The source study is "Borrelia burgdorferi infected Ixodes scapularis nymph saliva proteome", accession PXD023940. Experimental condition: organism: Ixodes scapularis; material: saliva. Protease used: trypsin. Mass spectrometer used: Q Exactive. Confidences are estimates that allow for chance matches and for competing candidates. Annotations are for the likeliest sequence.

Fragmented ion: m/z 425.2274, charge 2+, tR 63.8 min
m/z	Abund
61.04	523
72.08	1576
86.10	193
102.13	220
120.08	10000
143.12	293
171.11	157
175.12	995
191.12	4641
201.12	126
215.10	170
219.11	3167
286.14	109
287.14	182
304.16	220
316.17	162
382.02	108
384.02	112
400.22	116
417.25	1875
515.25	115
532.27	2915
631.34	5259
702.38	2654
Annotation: y1 at 175.12, y2 at 304.16, y3 at 417.25, y4 at 532.27, y5 at 631.34, y5^2+ at 316.17, y6 at 702.38, b2 at 219.11, y2-NH3 at 287.14, y3-NH3 at 400.22, y4-NH3 at 515.25, a2 at 191.12, int AV-CO at 143.12, int AV at 171.11, int VD at 215.10, int AVD at 286.14, V immonium at 72.08, L/I immonium at 86.10, F immonium at 120.08
Candidate: FAVDLER (confidence 99%)
Modifications: none
Molecular formula: C38H60N10O12
Calculated mass: 848.4392 Da
Explained intensity: 97%
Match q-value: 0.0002
Protein: Heme lipoprotein, putative (IscW_ISCW021710, B7Q407)
Position in protein: 867-873
Neutral mass: 848.440 Da
Residues the ladder does not order: none